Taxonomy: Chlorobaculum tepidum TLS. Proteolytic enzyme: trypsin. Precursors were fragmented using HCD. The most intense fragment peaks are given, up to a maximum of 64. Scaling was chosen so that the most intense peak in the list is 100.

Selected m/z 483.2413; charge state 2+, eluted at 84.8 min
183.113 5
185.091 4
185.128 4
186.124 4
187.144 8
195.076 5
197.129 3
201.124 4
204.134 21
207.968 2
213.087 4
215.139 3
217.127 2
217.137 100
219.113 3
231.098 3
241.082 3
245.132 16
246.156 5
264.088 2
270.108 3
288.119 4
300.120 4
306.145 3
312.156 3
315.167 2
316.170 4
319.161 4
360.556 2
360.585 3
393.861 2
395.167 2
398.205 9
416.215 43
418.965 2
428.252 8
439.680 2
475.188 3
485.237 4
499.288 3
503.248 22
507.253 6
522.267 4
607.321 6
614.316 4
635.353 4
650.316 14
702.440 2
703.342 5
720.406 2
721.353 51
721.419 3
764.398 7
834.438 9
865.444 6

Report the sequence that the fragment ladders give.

The 2+ precursor ion, m/z 483.2413, has neutral mass 964.468 Da.

Here is the y series, read from the C-terminus and starting from water plus a proton (19.018):
y2 204.134: +185.116 = tentatively G + K, order unknown
y3 319.161: +115.027 = D
y4 416.215: +97.054 = P
y5 503.248: +87.033 = S
y6 650.316: +147.068 = F
y7 721.353: +71.037 = A
y8 834.438: +113.085 = L/I
Whole peptide (MH+) minus the last y ion: 131.04 = M

b ladder (N-terminus first), start = proton (1.007):
b2 245.132: +244.125 = tentatively F + P, or L/I + M, order unknown
b3 316.170: +71.038 = A

The steps fix MLAFSPD[185.116], where a mass stands for residues that they leave open. Mass does not tell L from I, so L stands for either.

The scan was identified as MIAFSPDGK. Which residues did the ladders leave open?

The gap of 185.116 is GK, calculated 185.116.
Total: 964.469 Da calculated, 964.468 Da from the precursor.

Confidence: confident
Assigned peaks: 204.134: y2+ | 319.161: y3+ | 416.215: y4+ | 503.248: y5+ | 650.316: y6+ | 721.353: y7+ | 834.438: y8+ | 245.132: b2+ | 316.170: b3+ | 186.124: y2-H2O+ | 398.205: y4-H2O+ | 485.237: y5-H2O+ | 703.342: y7-H2O+ | 217.137: a2+ | 185.091: int(SP) | 185.128: int(IA) | 213.087: int(PD) | 219.113: int(AF) | 270.108: int(PDG) | 300.120: int(SPD) | 306.145: int(AFS)